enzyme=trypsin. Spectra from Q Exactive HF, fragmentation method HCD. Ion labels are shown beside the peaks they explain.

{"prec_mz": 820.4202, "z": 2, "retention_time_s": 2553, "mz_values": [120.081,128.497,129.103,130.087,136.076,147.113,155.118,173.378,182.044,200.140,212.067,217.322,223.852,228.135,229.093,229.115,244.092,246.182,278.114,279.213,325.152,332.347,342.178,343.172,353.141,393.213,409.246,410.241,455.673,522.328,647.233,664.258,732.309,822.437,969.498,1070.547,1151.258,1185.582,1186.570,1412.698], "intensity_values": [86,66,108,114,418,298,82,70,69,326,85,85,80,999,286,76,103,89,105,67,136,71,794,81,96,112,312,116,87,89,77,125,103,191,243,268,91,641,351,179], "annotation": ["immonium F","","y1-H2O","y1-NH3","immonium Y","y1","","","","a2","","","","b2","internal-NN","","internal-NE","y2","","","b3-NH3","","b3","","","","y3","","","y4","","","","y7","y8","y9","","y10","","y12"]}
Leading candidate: INNIDTFGNEIYVK
Estimated confidence: near certain
Modified residues: none
Molecular formula: C74H114N18O24
Explained intensity: 73%
Bonds covered: 10 of 13
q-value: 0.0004
Measured neutral mass: 1638.826 Da